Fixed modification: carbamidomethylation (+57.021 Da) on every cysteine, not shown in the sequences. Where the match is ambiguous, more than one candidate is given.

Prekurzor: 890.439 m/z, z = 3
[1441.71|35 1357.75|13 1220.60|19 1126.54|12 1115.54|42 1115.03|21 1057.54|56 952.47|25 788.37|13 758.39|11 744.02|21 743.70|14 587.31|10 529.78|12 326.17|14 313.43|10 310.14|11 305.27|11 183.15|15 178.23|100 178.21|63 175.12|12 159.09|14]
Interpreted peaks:
m/z 175.12: y(1)
m/z 1057.54: y(8)
m/z 1441.71: y(11)
m/z 952.47: y(15)++
m/z 1115.03: y(18)++
m/z 310.14: b(3)-H2O
m/z 326.17: internal-PID
m/z 159.09: W immonium
Candidate: ETPLPIDPSMFPTWPAK(+114.04)SEQQR (prob. 0.60)

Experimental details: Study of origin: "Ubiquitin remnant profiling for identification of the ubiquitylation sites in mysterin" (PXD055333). The sample originates from Homo sapiens. The sample: strain: HEK293T; material: cells; genotype: mysterin RZ finger mutant (H4509A) overexpression; extract: K-ε-GG ubiquitin remnant peptide enrichment. Proteolysis was carried out with trypsin. Which instrument and fragmentation? Orbitrap Fusion Lumos and HCD.